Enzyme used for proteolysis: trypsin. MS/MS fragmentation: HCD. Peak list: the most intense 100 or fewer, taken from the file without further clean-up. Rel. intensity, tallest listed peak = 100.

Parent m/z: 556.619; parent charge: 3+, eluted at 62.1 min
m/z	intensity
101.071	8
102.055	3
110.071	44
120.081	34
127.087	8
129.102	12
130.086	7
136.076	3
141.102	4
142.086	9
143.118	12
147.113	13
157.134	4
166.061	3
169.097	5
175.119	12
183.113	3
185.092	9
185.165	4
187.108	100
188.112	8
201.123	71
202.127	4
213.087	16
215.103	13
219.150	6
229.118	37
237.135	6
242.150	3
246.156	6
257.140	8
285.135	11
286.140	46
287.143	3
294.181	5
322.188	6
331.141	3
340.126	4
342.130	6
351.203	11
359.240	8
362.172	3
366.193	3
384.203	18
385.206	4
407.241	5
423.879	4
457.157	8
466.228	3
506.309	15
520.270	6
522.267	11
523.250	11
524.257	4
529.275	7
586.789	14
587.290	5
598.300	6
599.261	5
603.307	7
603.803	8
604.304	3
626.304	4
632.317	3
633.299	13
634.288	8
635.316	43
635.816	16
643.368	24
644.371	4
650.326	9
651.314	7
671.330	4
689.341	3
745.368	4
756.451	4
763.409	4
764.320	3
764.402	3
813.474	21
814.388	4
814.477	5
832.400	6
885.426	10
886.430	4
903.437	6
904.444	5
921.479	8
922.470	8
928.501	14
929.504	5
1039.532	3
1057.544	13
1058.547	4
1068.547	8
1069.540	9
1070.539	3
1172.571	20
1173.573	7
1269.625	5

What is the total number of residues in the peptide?
A total of 15 residues.

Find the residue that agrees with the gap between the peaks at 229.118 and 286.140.
Gap: 57.022 | Match: glycine (G) | Residue mass: 57.021

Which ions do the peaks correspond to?
201.12: a2+, 286.14: b3+, 110.07: H immonium, 635.32: y11++, 229.12: b2+, 120.08: F immonium, 643.37: y5+, 813.47: y7+, 1172.57: y10+, 635.82: y11++ isotope, 213.09: int PD, 506.31: y4+, 928.50: y8+, 586.79: y10++, 1057.54: y9+, 175.12: y1+, 285.14: int HF, 185.09: int PD-CO, 257.14: int HF-CO, 457.16: int PDED, 359.24: y3+, 1173.57: y10+ isotope, 529.28: y9++, 342.13: int PDE, 322.19: y5++, 246.16: y2+, 520.27: y9-H2O++, 1269.63: y11+, 587.29: y10++ isotope, 814.48: y7+ isotope, 407.24: y7++, 929.50: y8+ isotope, 1058.55: y9+ isotope, 626.30: y11-H2O++, 644.37: y5+ isotope, 202.13: a2+ isotope, 756.45: y6+, 287.14: b3+ isotope, 102.06: E immonium, 1039.53: y9-H2O+

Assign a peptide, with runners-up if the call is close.
DLGLPDEDGLHFLAR, secure, 99%

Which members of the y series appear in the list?
y1, y2, y3, y4, y5, y6, y7, y8, y9, y10 and y11.

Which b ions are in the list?
b2 and b3.

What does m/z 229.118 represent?
m/z 229.118: b2+, the first 2 residues (DL), charge 1+.